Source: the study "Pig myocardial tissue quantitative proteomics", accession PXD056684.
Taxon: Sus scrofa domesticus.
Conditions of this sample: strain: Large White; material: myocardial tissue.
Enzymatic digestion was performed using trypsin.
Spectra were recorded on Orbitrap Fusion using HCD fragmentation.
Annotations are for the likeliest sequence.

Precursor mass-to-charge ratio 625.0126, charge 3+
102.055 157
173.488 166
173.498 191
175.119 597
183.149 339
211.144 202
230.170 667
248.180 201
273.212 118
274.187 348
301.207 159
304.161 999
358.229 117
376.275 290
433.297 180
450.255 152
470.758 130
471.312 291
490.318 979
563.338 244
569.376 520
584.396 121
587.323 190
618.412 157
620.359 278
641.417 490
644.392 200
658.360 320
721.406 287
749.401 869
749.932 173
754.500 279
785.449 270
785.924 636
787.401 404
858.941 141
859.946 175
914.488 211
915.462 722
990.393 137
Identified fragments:
m/z 175.119: y1
m/z 569.376: y5
m/z 785.449: y7
m/z 914.488: y8
m/z 450.255: b2
m/z 563.338: b3
m/z 620.359: b4
m/z 749.401: b5
m/z 721.406: a5
m/z 102.055: E immonium
m/z 230.170: whole tag
Top candidate: (tmt)-YGIGEPLESEPIIAR
How sure: 99%
Lower-ranked matches: nothing close
Formula: C82[13C]4H138N19[15N]O26
Mass error: -1.9 ppm
Explained intensity: 32%
Bonds covered: 8 of 14
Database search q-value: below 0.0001
Residues the ladder does not order: Y1-G2, P6-L7, S9-E10, P11-A14